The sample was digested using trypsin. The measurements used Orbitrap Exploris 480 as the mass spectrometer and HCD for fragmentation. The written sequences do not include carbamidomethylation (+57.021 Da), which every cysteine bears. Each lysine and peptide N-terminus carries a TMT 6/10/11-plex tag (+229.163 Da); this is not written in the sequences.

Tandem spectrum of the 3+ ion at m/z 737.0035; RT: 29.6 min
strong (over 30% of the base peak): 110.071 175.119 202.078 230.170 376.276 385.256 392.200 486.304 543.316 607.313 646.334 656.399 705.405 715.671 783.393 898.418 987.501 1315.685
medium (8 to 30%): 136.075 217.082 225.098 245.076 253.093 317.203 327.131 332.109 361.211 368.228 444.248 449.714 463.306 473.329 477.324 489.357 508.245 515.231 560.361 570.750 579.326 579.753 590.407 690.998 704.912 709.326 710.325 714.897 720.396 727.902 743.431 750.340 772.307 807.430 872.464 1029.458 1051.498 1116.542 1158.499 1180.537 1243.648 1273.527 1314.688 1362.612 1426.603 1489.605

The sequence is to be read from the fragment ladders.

The precursor m/z of 737.0035 at charge 3+ translates to a neutral mass of 2207.989 Da.

y series (read from the C-terminus; start 19.018, water plus a proton):
y1 175.119: +156.101 = R
y3 385.256: +210.137 = a gap (could be L/I + P, in either order)
y4 486.304: +101.048 = T
y5 646.334: +160.030 = C(+57.02)
y6 783.393: +137.059 = H
y7 898.418: +115.025 = D
y8 1029.458: +131.040 = M
y9 1158.499: +129.041 = E
y10 1273.527: +115.028 = D
y12 1489.605: +216.078 = a gap (could be D + T, or E + S, in either order)
Last y ion to whole peptide (MH+): 719.39 = a gap of unknown composition

Start at 1.007 (a proton) and follow the b series from the N-terminus:
b1 361.211: +360.204 = M with the terminal +229.16
b2 508.245: +147.034 = M(+15.99)
b3 607.313: +99.068 = V
b4 720.396: +113.083 = L/I
b5 807.430: +87.034 = S
b7 1051.498: +244.068 = a gap (could be D + E, in either order)
b8 1180.537: +129.039 = E
b10 1426.603: +246.066 = a gap (could be D + M, in either order)

From b 807.430, y 1273.527 and the neutral mass: 129.05 = E

Partial sequence: MM(+15.99)VLSEDEMDHCT[gap 210.137]R. L stands for leucine or isoleucine, which have the same mass.

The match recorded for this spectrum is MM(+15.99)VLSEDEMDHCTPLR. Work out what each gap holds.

210.137 Da is PL, whose residues add up to 210.137.
Its calculated mass is 2207.989 Da, and the precursor gives 2207.989.

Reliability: 95%
Fragment assignments: 110.071 (imm H), 175.119 (y1+), 217.082 (SE internal), 225.098 (DH-CO internal), 230.170 (cleaved tag), 245.076 (ED internal), 253.093 (DH internal), 332.109 (SED internal), 361.211 (b1+), 368.228 (y3-NH3+), 385.256 (y3+), 392.200 (y6++), 444.248 (b2-CH4SO+), 449.714 (y7++), 486.304 (y4+), 508.245 (b2+), 515.231 (y8++), 543.316 (b3-CH4SO+), 570.750 (y9-H2O++), 579.753 (y9++), 607.313 (b3+), 646.334 (y5+), 656.399 (b4-CH4SO+), 715.671 (p-CH4SO+++), 720.396 (b4+), 743.431 (b5-CH4SO+), 783.393 (y6+), 807.430 (b5+), 898.418 (y7+), 987.501 (b7-CH4SO+), 1029.458 (y8+), 1051.498 (b7+), 1116.542 (b8-CH4SO+), 1158.499 (y9+), 1180.537 (b8+), 1273.527 (y10+), 1362.612 (b10-CH4SO+), 1426.603 (b10+), 1489.605 (y12+)